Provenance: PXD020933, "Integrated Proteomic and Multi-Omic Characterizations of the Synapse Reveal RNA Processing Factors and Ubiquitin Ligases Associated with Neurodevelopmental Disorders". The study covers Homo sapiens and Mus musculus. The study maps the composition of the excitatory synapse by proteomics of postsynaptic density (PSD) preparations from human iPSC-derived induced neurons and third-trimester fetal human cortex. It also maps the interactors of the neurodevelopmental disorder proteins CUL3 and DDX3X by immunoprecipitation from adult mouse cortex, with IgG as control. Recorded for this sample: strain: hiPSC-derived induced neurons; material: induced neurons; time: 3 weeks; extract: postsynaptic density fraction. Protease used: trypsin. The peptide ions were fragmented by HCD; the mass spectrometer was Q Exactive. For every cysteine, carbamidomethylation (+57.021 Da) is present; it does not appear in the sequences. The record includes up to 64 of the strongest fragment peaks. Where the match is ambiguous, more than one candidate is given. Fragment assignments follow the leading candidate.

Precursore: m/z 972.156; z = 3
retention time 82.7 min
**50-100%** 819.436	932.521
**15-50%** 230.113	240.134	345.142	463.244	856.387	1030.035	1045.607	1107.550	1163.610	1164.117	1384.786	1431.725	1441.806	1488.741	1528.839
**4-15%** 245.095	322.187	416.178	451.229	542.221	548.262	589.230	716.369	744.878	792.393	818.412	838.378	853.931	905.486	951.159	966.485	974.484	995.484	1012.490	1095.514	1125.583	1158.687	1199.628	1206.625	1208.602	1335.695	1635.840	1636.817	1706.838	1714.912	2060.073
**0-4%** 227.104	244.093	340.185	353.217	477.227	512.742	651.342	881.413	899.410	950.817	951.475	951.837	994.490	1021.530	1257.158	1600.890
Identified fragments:
463.244 → y3 +CRK
905.486 → y7
1107.550 → y9 +SD
1206.625 → y10 +V
1431.725 → y12 +PQ
716.369 → y12++
1488.741 → y13 +G
744.878 → y13++
818.412 → y14++ +F
1706.838 → y15 +A
853.931 → y15++
1030.035 → y19++
1163.610 → y22++ +PGI
1335.695 → y26++
245.095 → b2 +M[Oxidation]P
589.230 → b6
856.387 → b9 +PGI
1095.514 → b12 +PAA
1208.602 → b13 +L
1021.530 → y19-NH3++
792.393 → b9-CH4SO
838.378 → b9-H2O
950.817 → precursor-CH4SO+++
966.485 → precursor-NH3+++
240.134 → internal PAA
353.217 → internal IPAA
951.159 → precursor-CH4SO+++ iso1
1164.117 → y22++ iso1
Best hit: M[Oxidation]PGTDAPGIPAALAFGPQVSDTLLDCRK, probability 0.90
Chemical formula: C126H204N34O41S2 | Monoisotopic mass: 2913.4365 Da | Backbone bonds with an ion: 12 of 27 | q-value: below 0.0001 | Source protein: Dynactin subunit 1 (DCTN1, Q14203) | Taxon: Homo sapiens
Probably mixed in: TQDASGPELILPASIEFR/2 at m/z 972.50, with b2 230.113, y2 322.187, b3 345.142, b4 416.178, y3 451.229, y5 651.342, y7 819.436, b9 899.410, y8 932.521, b10 1012.490, y9 1045.607, b11 1125.583, y10 1158.687, y12 1384.786, y13 1441.806, y14 1528.839, y16 1714.912